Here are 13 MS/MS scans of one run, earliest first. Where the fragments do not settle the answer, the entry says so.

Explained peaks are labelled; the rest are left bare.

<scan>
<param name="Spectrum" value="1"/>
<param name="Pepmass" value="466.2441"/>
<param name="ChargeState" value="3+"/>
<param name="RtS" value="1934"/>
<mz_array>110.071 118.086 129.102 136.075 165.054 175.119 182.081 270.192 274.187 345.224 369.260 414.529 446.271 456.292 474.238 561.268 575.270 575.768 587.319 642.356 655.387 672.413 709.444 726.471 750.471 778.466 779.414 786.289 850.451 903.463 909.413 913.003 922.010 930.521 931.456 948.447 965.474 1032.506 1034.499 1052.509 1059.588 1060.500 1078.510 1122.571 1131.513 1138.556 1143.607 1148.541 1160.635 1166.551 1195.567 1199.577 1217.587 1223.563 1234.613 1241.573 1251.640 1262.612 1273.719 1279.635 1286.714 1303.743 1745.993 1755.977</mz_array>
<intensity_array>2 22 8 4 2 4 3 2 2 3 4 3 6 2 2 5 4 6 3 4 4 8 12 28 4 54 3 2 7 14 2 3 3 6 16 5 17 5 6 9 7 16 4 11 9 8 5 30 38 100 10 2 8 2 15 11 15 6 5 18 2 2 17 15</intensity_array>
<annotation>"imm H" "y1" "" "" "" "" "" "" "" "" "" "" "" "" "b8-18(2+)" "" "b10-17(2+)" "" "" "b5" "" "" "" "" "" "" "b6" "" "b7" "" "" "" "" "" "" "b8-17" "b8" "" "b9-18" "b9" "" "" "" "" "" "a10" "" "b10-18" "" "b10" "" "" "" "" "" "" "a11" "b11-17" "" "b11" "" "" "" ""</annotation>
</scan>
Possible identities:
- KELRDHADSNIV | 99%
Precursor error: -0.1 ppm

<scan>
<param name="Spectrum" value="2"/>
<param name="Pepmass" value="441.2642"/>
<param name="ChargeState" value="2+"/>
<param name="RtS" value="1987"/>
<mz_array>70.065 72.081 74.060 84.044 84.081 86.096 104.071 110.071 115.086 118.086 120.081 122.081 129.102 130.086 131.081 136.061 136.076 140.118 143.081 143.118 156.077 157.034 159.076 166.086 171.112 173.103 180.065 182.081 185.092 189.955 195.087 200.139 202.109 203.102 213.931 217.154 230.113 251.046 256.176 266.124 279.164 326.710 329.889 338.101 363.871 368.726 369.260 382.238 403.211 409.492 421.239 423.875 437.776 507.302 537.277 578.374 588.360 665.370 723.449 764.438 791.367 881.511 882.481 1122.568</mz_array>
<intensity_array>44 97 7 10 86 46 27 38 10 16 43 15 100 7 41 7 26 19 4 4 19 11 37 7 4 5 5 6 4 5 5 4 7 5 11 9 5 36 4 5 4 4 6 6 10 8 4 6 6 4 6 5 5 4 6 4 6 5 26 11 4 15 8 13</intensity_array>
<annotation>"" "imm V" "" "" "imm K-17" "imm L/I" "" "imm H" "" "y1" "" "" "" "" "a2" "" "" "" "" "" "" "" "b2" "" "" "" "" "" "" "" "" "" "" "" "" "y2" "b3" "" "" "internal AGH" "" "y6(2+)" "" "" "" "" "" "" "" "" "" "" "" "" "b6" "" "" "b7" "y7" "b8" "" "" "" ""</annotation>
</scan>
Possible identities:
- SAAGHLKVV | 98%
Precursor error: +0.9 ppm
From protein: Protein fem-1 homolog C (FEM1C, Q96JP0)
Location: 91-99

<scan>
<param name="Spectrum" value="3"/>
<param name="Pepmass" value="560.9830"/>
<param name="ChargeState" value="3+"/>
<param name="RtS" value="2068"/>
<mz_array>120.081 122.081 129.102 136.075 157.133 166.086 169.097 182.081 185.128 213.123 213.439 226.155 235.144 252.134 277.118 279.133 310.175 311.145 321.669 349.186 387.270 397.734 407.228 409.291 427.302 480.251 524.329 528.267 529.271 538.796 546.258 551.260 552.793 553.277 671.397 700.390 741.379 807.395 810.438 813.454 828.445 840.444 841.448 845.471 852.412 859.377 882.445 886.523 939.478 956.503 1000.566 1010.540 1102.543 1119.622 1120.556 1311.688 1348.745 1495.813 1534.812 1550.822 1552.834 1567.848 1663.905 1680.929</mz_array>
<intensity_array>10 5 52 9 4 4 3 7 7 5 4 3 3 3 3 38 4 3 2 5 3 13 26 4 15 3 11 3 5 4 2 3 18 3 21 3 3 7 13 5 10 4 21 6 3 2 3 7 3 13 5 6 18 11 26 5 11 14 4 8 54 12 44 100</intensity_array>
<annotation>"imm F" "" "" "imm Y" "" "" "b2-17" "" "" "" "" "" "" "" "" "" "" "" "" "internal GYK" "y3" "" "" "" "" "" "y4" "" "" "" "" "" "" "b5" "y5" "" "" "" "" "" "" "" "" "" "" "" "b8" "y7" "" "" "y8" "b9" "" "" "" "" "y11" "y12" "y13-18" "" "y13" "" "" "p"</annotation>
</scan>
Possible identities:
- KGFGYKNSKFHRVI | 99%
Precursor error: +0.7 ppm
From protein: Peptidyl-prolyl cis-trans isomerase B (PPIB, P23284)
Location: 84-97

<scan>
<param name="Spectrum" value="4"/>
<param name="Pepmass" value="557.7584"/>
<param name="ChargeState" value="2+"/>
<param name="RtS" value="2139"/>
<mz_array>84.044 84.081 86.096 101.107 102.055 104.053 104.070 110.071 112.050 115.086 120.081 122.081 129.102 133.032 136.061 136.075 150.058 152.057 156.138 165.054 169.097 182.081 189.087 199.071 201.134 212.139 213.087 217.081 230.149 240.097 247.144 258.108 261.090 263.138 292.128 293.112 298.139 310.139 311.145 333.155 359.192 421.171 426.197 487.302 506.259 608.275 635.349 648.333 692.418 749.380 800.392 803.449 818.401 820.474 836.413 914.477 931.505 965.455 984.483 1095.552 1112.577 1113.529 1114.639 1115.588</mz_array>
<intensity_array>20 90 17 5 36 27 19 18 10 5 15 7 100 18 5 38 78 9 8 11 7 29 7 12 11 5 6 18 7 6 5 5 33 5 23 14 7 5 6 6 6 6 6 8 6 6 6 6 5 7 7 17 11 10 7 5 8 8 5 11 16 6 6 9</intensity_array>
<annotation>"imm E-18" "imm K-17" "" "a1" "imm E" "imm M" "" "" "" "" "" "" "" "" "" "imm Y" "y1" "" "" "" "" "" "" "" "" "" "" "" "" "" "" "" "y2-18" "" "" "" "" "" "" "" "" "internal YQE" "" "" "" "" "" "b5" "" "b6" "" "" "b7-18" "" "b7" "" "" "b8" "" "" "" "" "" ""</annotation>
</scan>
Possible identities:
- KVYQETSEM | 95%
Precursor error: +0.9 ppm
From protein: Myeloid leukemia factor 2 (MLF2, Q15773)
Location: 119-127

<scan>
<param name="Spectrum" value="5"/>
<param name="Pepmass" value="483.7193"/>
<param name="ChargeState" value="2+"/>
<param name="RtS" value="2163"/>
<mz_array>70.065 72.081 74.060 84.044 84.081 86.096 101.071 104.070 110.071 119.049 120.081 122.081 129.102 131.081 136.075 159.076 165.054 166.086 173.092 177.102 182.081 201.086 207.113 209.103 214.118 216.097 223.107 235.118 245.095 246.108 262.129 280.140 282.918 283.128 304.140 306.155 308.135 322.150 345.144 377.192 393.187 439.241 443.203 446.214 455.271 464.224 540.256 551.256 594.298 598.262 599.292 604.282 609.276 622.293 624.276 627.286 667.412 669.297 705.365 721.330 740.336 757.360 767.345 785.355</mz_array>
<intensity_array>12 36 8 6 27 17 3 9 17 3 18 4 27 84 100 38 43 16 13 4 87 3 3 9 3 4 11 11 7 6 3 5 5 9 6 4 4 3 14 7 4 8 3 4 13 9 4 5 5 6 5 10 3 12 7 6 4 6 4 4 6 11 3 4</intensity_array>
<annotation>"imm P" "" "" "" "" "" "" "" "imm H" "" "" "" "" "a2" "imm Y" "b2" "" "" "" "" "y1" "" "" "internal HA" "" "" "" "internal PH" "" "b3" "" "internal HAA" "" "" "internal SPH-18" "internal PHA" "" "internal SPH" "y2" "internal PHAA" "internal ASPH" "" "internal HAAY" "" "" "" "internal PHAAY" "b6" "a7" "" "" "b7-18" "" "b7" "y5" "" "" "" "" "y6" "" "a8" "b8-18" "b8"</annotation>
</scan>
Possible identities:
- SASPHAAYY | 99%
Precursor error: -0.3 ppm
From protein: Malignant fibrous histiocytoma-amplified sequence 1 (MFHAS1, Q9Y4C4)
Location: 588-596

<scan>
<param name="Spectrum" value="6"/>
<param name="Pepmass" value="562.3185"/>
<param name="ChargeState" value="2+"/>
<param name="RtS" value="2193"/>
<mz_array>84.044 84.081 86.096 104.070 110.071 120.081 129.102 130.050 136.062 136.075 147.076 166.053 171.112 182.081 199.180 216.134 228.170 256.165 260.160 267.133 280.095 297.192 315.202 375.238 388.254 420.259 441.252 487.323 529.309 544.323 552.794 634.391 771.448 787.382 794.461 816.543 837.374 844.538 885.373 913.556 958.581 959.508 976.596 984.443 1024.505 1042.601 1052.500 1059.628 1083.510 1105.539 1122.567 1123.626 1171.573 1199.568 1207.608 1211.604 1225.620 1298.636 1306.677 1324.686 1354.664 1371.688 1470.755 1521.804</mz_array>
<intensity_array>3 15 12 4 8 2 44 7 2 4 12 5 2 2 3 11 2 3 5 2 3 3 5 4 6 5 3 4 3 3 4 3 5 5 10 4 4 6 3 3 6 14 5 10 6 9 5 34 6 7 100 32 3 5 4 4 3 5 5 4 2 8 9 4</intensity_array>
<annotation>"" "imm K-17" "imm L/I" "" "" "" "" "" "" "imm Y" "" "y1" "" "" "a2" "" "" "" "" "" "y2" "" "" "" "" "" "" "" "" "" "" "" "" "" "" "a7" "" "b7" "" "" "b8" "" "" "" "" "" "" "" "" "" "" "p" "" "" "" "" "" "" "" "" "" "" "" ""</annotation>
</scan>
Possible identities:
- LIRKYGLNM[Oxidation] | 85%
- none of these | 15%
Precursor error: +0.4 ppm
From protein: Small ribosomal subunit protein uS14 (RPS29, P62273)
Location: 30-38

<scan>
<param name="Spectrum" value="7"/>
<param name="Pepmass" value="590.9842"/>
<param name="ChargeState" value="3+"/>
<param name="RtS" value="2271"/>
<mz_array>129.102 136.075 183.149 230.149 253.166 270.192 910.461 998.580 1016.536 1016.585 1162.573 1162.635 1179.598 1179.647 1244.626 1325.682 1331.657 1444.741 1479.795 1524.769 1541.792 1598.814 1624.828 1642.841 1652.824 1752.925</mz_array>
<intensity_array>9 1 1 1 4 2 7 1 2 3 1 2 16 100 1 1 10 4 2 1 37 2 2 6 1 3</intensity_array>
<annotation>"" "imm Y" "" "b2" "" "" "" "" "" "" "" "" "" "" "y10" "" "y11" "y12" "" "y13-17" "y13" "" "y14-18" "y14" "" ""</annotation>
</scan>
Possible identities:
- KTPLSYTHWRAGRPT | 90%
Precursor error: -1.0 ppm
From protein: Lymphocyte antigen 75 (LY75, O60449)
Location: 1328-1342

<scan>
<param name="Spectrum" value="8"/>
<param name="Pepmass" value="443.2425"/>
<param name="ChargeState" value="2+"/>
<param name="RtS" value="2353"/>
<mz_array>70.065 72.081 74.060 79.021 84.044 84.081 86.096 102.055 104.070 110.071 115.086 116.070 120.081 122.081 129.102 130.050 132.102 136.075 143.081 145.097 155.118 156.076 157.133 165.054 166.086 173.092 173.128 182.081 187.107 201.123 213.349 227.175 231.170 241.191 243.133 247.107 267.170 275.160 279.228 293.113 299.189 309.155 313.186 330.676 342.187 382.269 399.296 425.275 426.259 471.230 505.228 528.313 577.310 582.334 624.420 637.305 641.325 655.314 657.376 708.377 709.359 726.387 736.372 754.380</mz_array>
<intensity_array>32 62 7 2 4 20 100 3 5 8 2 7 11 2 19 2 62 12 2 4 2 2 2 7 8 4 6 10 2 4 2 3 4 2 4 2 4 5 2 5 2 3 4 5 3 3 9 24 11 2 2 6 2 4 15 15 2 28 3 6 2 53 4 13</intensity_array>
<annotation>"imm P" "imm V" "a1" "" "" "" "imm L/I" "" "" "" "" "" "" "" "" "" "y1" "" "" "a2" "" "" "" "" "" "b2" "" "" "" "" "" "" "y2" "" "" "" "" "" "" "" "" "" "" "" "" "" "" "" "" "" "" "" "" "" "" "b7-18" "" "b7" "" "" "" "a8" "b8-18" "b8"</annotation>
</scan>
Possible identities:
- TARDGPGVL | 90%
Precursor error: -1.3 ppm
From protein: Schlafen family member 5 (SLFN5, Q08AF3)
Location: 671-679

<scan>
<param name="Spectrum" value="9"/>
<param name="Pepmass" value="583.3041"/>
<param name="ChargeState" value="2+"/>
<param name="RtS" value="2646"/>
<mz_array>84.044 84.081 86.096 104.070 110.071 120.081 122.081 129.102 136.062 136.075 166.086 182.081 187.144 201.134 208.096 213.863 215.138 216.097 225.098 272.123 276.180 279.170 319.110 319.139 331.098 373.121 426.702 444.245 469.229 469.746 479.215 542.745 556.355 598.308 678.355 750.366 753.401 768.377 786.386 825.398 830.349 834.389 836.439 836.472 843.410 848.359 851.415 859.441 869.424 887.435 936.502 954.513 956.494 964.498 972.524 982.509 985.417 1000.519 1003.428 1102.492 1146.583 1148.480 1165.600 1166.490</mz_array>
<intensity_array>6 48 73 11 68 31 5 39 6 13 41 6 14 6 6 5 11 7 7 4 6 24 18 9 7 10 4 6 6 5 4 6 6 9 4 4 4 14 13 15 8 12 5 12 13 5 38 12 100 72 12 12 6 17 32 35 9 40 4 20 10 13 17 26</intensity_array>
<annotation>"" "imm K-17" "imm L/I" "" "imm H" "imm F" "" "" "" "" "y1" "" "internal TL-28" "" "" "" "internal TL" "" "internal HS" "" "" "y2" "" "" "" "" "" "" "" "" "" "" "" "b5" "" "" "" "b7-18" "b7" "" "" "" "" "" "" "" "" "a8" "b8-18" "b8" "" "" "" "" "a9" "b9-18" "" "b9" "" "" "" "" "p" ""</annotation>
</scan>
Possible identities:
- KAFNHSTTLF | 90%
Precursor error: +0.8 ppm
From protein: Zinc finger protein 253 (ZNF253, O75346)
Location: 375-384

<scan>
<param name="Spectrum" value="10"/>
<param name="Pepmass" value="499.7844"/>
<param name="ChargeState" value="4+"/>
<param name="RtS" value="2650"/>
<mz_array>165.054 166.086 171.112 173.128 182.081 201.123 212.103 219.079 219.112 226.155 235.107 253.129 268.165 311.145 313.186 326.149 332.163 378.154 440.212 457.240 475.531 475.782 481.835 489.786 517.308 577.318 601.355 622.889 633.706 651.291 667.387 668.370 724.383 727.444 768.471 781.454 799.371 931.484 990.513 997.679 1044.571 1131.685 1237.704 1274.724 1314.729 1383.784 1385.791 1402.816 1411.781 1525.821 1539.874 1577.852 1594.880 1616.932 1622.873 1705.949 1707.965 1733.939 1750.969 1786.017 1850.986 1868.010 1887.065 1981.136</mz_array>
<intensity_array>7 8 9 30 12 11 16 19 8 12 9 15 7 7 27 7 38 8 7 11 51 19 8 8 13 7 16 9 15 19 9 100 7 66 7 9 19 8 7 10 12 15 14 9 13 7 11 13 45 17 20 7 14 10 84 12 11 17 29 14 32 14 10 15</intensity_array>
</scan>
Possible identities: none found

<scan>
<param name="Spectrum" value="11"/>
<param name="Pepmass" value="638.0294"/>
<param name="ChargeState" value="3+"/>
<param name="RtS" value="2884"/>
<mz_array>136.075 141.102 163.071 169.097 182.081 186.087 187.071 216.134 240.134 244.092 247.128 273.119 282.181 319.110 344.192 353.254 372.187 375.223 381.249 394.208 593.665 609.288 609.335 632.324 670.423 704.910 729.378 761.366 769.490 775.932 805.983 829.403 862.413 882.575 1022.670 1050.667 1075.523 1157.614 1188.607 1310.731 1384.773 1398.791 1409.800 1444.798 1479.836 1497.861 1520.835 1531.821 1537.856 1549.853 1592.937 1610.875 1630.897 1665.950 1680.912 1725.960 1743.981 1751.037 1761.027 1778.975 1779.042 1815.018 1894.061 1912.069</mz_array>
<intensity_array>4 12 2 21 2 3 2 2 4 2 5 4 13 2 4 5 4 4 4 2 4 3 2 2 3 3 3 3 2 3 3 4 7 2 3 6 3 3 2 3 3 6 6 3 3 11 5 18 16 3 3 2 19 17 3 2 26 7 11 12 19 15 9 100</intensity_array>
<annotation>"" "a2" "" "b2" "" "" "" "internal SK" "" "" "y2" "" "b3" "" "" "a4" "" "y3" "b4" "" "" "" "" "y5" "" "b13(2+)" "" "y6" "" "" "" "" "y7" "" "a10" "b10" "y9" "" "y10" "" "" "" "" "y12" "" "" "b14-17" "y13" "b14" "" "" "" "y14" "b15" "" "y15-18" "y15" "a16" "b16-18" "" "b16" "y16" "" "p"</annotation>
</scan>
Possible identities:
- PALVSKKLNVTEQEKID | 99%
Precursor error: -0.7 ppm
From protein: Alpha-enolase (ENO1, P06733)
Location: 75-91

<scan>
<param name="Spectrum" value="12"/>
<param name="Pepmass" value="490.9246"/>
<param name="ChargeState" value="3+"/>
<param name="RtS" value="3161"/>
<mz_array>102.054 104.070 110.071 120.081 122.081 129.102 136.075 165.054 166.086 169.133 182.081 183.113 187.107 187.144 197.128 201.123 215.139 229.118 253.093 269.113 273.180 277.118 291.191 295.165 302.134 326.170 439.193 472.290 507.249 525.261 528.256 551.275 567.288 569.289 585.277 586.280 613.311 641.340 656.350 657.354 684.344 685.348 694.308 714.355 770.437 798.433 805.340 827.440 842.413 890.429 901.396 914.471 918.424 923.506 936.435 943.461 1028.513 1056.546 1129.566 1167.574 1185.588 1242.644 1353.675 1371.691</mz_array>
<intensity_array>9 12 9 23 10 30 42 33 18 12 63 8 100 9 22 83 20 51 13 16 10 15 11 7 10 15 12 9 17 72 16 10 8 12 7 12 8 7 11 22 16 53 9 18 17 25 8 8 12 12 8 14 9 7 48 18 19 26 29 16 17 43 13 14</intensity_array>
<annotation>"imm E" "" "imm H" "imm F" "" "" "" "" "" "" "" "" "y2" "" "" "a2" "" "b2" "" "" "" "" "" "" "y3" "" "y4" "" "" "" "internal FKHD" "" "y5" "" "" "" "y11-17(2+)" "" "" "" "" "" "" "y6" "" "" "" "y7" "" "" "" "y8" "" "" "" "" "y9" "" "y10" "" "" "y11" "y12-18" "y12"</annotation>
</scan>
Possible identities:
- VELTNSLFKHDPA | 99%
Precursor error: +0.4 ppm
From protein: Junction plakoglobin (JUP, P14923)
Location: 666-678

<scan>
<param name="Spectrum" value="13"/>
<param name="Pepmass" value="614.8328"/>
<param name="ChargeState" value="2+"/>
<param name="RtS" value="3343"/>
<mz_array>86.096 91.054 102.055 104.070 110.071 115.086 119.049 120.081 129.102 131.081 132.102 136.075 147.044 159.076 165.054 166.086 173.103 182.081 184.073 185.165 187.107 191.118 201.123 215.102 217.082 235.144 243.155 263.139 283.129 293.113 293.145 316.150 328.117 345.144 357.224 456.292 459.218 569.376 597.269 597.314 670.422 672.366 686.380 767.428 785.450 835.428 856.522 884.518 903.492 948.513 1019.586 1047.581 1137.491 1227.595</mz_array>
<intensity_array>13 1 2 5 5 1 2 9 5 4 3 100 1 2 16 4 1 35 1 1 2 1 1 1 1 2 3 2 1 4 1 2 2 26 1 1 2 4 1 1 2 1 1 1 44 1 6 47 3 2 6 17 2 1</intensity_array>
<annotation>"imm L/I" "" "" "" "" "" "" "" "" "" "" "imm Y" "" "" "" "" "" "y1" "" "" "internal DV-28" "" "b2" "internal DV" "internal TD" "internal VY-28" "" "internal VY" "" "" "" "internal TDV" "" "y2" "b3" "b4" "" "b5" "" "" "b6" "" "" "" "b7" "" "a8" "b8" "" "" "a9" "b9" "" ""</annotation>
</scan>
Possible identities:
- VTRVITDVYY | 99%
Precursor error: +0.9 ppm
From protein: TP53-binding protein 1 (TP53BP1, Q12888)
Location: 1250-1259

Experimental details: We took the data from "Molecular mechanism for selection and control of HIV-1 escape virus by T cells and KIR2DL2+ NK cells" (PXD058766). Organisms in this study: Homo sapiens and Human immunodeficiency virus 1. Conditions of this sample: strain: CD4.221-C*12:02; material: B lymphoblastoid cells; treatment: HIV-1 NL4-3 infection; genotype: virus wild type; time: 3 days post infection; extract: HLA class I peptides (W6/32 immunoprecipitation); fraction: odd fraction pool. Protease digestion: not performed. Spectrometer: Q Exactive HF.